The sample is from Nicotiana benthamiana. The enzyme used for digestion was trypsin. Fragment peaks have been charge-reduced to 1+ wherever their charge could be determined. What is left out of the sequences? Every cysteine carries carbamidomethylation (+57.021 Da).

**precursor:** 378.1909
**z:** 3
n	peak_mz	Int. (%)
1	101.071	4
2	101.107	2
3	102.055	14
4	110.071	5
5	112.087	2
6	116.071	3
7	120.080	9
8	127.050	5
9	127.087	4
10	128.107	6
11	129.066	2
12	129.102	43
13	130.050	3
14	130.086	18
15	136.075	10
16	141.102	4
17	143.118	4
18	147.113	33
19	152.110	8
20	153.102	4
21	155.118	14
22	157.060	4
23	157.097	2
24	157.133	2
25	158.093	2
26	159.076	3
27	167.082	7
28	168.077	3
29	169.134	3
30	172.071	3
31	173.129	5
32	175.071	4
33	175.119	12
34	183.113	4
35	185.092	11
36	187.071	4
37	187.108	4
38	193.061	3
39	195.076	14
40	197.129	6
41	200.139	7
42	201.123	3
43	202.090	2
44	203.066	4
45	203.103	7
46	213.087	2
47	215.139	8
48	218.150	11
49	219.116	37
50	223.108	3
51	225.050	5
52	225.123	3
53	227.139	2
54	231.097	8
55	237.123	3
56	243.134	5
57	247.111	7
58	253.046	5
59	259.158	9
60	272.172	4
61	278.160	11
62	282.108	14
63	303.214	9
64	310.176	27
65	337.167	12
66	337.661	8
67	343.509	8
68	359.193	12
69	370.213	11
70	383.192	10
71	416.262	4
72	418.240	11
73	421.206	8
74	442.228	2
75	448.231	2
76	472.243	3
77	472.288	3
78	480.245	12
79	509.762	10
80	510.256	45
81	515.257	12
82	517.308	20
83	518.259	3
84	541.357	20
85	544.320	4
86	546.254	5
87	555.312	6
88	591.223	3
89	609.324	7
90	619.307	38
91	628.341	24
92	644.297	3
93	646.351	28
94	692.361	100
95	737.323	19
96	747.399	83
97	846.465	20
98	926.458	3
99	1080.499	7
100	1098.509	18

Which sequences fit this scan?
NGDVTEVDRK
P(correct): 99%

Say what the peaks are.
101.107 K immonium, 102.055 E immonium, 112.087 R-NH3 immonium, 129.102 y1-H2O, 130.086 y1-NH3, 147.113 y1, 152.110 y2^2+, 172.071 b2, 259.158 y4^2+, 303.214 y2, 418.240 y3, 472.243 y8-H2O^2+, 509.762 y9^2+, 517.308 y4, 628.341 y5-H2O, 646.351 y5, 747.399 y6, 846.465 y7

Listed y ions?
y1, y2, y3, y4, y5, y6, y7 and y9.

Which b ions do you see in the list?
b2.

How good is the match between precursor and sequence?
The calculated m/z equals 378.1913; accordingly, the error equals -1.0 ppm.

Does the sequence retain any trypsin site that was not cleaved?
Total missed: 1 (after R9).